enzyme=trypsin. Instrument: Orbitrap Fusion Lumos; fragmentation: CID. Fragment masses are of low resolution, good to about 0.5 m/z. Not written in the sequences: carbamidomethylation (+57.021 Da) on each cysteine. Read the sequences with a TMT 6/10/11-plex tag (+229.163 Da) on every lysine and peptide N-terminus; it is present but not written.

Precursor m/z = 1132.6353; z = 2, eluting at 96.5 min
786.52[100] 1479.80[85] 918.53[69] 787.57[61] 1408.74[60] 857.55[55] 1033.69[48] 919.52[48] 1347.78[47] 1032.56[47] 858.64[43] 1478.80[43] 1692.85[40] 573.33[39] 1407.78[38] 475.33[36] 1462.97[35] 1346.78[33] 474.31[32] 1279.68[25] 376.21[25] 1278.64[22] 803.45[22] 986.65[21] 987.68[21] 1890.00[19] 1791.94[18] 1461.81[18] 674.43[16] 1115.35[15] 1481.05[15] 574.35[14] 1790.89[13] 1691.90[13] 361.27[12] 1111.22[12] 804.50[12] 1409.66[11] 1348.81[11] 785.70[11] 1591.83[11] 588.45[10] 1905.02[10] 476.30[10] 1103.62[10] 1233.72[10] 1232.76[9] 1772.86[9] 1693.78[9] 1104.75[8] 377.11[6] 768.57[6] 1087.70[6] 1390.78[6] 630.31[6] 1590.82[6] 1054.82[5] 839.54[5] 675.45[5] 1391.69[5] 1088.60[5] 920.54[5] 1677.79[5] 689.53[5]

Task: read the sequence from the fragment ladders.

With m/z 1132.6353 and charge 2+, the precursor has a neutral mass of 2263.256 Da.

y ions: C-terminus first, starting mass water plus a proton (19.018):
y1 376.21: +357.19 = K(+229.16)
y2 475.33: +99.12 = V
y3 588.45: +113.12 = L/I
y4 689.53: +101.08 = T
y5 786.52: +96.99 = P
y6 857.55: +71.03 = A
y7 986.65: +129.10 = E
y9 1232.76: +246.11 = a gap that may be D + M, or F + V, or M(+15.99) + V (this step gives no order)
y10 1346.78: +114.02 = N
y11 1461.81: +115.03 = D
y12 1590.82: +129.01 = E
y13 1691.90: +101.08 = T
y14 1790.89: +98.99 = V
From the final y ion to the whole peptide (MH+): 473.37 = a gap that may be D + E, or F + P, or L/I + M, or M(+15.99) + P, after taking off the terminal +229.16 (this step gives no order)

b ladder, starting at 1.007 for a proton, read from the N-terminus:
b1 361.27: +360.26 = M with the terminal +229.16
b2 474.31: +113.04 = L/I
b3 573.33: +99.02 = V
b4 674.43: +101.10 = T
b5 803.45: +129.02 = E
b6 918.53: +115.08 = D
b7 1032.56: +114.03 = N
b9 1278.64: +246.08 = a gap that may be D + M, or F + V, or M(+15.99) + V (this step gives no order)
b10 1407.78: +129.14 = E
b11 1478.80: +71.02 = A

Partial sequence: MLVTEDN<gap 246.08>EAPTLVK. Mass does not tell L from I, so L stands for either.

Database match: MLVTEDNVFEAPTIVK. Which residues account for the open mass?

246.08: VF, 246.137 by calculation
Calculated mass 2263.254 Da; observed 2263.256 Da.

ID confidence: almost certain
Identified fragments: 376.21 -> y1, 475.33 -> y2, 588.45 -> y3, 689.53 -> y4, 786.52 -> y5, 857.55 -> y6, 986.65 -> y7, 1232.76 -> y9, 1346.78 -> y10, 1461.81 -> y11, 1590.82 -> y12, 1691.90 -> y13, 1790.89 -> y14, 361.27 -> b1, 474.31 -> b2, 573.33 -> b3, 674.43 -> b4, 803.45 -> b5, 918.53 -> b6, 1032.56 -> b7, 1278.64 -> b9, 1407.78 -> b10, 1478.80 -> b11, 768.57 -> y5-H2O, 839.54 -> y6-H2O, 1390.78 -> b10-NH3, 1772.86 -> b14-NH3, 1103.62 -> a8, 377.11 -> y1 13C, 476.30 -> y2 13C, 574.35 -> b3 13C, 675.45 -> b4 13C, 787.57 -> y5 13C, 804.50 -> b5 13C, 919.52 -> b6 13C, 1391.69 -> b10-NH3 13C